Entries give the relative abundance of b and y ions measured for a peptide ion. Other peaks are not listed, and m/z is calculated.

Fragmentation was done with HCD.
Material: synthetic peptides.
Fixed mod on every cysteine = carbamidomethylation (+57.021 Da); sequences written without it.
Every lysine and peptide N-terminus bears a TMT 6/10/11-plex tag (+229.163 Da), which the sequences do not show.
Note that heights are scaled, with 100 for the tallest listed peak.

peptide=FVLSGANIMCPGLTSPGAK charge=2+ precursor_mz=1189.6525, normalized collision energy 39
```
[376.276,36] (y1)
[377.239,69] (b1)
[447.313,11] (y2)
[476.307,65] (b2)
[504.334,6] (y3)
[589.391,36] (b3)
[601.387,100] (y4)
[676.423,18] (b4)
[688.419,29] (y5)
[733.445,15] (b5)
[789.467,15] (y6)
[804.482,17] (b6)
[902.551,5] (y7)
[918.525,37] (b7)
[959.572,3] (y8)
[1031.609,18] (b8)
[1056.625,26] (y9)
[1162.649,11] (b9)
[1216.656,7] (y10)
[1322.680,8] (b10)
[1347.696,5] (y11)
[1460.780,1] (y12)
[1476.754,1] (b12)
```

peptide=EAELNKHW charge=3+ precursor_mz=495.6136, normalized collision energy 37
```
[205.097,7] (y1)
[342.156,21] (y2)
[350.211,1] (y3(2+))
[359.213,15] (b1)
[407.232,2] (y4(2+))
[430.250,18] (b2)
[463.774,2] (y5(2+))
[559.292,67] (b3)
[572.342,100] (b6(2+))
[640.872,12] (b7(2+))
[672.377,26] (b4)
[699.414,4] (y3)
[786.419,18] (b5)
[813.457,4] (y4)
[926.541,1] (y5)
[1055.583,1] (y6)
```

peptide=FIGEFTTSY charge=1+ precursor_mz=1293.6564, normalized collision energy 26
```
[269.113,1] (y2)
[370.161,1] (y3)
[377.239,42] (b1)
[471.209,1] (y4)
[490.323,73] (b2)
[547.344,21] (b3)
[618.277,1] (y5)
[676.387,100] (b4)
[804.341,1] (y7)
[823.455,97] (b5)
[917.425,13] (y8)
[924.503,91] (b6)
[1025.551,77] (b7)
[1112.583,66] (b8)
```

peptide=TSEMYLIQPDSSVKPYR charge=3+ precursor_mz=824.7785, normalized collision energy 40
```
[175.119,19] (y1)
[331.218,12] (b1)
[338.182,1] (y2)
[396.750,2] (y4(2+))
[418.250,8] (b2)
[435.235,20] (y3)
[489.800,2] (y6(2+))
[533.316,27] (y7(2+))
[547.292,71] (b3)
[639.356,10] (y9(2+))
[678.333,100] (b4)
[792.493,5] (y4)
[841.396,83] (b5)
[891.561,3] (y5)
[954.480,36] (b6)
[978.593,2] (y6)
[1065.625,18] (y7)
[1067.564,7] (b7)
[1180.652,3] (y8)
[1195.623,2] (b8)
[1277.705,18] (y9)
[1405.764,3] (y10)
[1518.848,2] (y11)
```

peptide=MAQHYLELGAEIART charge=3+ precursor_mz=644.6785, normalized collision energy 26
```
[120.066,5] (y1)
[276.167,3] (y2)
[347.204,5] (y3)
[349.186,64] (b4(2+))
[430.718,79] (b5(2+))
[432.248,1] (b2)
[460.288,7] (y4)
[487.260,45] (b6(2+))
[551.781,100] (b7(2+))
[560.306,15] (b3)
[589.330,9] (y5)
[608.323,38] (b8(2+))
[618.335,1] (y11(2+))
[636.834,18] (b9(2+))
[660.367,12] (y6)
[672.353,7] (b10(2+))
[686.865,2] (y12(2+))
[697.365,16] (b4)
[717.389,49] (y7)
[736.874,7] (b11(2+))
[793.416,2] (b12(2+))
[828.935,3] (b13(2+))
[830.473,20] (y8)
[860.429,2] (b5)
[959.516,20] (y9)
[1072.600,18] (y10)
[1235.663,4] (y11)
```

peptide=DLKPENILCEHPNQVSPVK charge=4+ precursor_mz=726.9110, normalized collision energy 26
```
[549.329,60] (y8(2+))
[572.397,60] (y3)
[603.331,20] (b11(3+))
[659.429,80] (y4)
[673.696,40] (b13(3+))
[716.382,80] (b14(3+))
[749.405,100] (b15(3+))
[758.497,20] (y5)
[778.416,60] (b16(3+))
[835.963,40] (b10(2+))
[904.492,100] (b11(2+))
```

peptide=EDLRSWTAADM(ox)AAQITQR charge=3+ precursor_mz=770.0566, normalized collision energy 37
```
[175.119,45] (y1)
[303.178,10] (y2)
[359.213,14] (b1)
[372.216,13] (b4(2+))
[404.225,13] (y3)
[415.732,6] (b5(2+))
[474.240,100] (b2)
[508.772,3] (b6(2+))
[517.309,11] (y4)
[559.296,8] (b7(2+))
[587.324,9] (b3)
[594.814,12] (b8(2+))
[630.333,12] (b9(2+))
[645.368,11] (y5)
[687.846,67] (b10(2+))
[716.405,19] (y6)
[761.364,7] (b11(2+))
[787.442,23] (y7)
[796.882,4] (b12(2+))
[830.457,2] (b5)
[832.401,4] (b13(2+))
[896.430,4] (b14(2+))
[934.477,3] (y8)
```

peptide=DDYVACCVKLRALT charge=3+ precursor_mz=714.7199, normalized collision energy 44
```
[120.066,2] (y1)
[233.150,2] (y2)
[345.197,29] (b1)
[460.224,100] (b2)
[460.288,5] (y4)
[573.372,4] (y5)
[623.287,52] (b3)
[710.902,1] (y10(2+))
[722.356,27] (b4)
[785.394,3] (b9(2+))
[793.393,17] (b5)
[841.936,3] (b10(2+))
[919.987,1] (b11(2+))
[930.630,2] (y6)
[953.424,5] (b6)
[1113.454,4] (b7)
[1189.729,2] (y8)
[1212.523,2] (b8)
[1349.760,2] (y9)
[1420.797,3] (y10)
```